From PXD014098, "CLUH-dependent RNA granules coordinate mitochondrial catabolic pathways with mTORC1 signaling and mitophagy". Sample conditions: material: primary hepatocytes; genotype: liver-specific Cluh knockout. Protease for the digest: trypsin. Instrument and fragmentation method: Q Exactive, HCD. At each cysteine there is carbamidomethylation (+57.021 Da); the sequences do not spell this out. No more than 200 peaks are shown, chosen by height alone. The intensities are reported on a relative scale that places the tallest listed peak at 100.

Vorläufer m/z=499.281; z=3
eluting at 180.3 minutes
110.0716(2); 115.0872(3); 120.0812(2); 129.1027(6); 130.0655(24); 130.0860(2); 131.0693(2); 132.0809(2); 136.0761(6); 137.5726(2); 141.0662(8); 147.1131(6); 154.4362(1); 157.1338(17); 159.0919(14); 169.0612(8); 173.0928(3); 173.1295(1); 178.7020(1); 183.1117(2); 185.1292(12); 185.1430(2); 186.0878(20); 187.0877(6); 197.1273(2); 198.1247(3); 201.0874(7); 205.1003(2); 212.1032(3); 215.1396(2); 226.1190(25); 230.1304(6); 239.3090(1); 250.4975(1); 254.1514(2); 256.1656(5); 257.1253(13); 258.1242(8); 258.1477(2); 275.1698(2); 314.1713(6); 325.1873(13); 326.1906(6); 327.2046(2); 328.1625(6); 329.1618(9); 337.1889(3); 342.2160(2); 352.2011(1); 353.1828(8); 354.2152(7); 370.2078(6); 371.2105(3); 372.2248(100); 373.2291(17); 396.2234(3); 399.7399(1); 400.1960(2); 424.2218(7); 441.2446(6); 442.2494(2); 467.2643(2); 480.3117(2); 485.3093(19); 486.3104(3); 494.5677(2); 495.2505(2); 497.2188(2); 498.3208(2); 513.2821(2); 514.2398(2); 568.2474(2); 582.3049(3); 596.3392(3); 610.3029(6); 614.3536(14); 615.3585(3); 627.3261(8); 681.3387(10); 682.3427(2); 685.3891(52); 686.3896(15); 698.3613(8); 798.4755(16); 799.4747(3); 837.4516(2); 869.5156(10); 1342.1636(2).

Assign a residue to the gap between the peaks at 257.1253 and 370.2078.
Taking the difference yields 113.0825, in agreement with leucine or isoleucine (L/I), residue mass 113.0841.

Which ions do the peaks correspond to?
{"129.10": "y1-H2O", "130.09": "y1-NH3", "147.11": "y1", "157.13": "int. AI-CO", "159.09": "imm W", "169.06": "b2-NH3", "173.09": "int. AQ[Deamidated]-CO", "185.13": "int. AI", "186.09": "b2", "198.12": "int. PQ-CO", "201.09": "int. AQ[Deamidated]", "226.12": "int. PQ", "230.13": "int. AW-CO", "256.17": "int. AIA", "257.13": "b3", "258.12": "int. AW", "258.15": "y2-NH3", "275.17": "y2", "314.17": "int. LAQ[Deamidated]", "329.16": "int. AWA", "342.22": "a4", "352.20": "b4-H2O", "353.18": "b4-NH3", "354.22": "y3-H2O", "370.21": "b4", "371.21": "int. IAW", "372.22": "y3", "373.23": "y3 M+1", "399.74": "y7(2+)", "424.22": "b5-NH3", "441.24": "b5", "442.25": "b5 M+1", "485.31": "y4", "486.31": "y4 M+1", "610.30": "b6-NH3", "614.35": "y5", "615.36": "y5 M+1", "627.33": "b6", "681.34": "b7-NH3", "682.34": "b7-NH3 M+1", "685.39": "y6", "686.39": "y6 M+1", "698.36": "b7", "798.48": "y7", "799.47": "y7 M+1", "869.52": "y8"}

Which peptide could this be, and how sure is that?
ANAIAWALAQ[Deamidated]IPQK (confidence 99%)

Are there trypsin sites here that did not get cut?
There are none.

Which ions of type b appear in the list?
b2, b3, b4, b5, b6 and b7.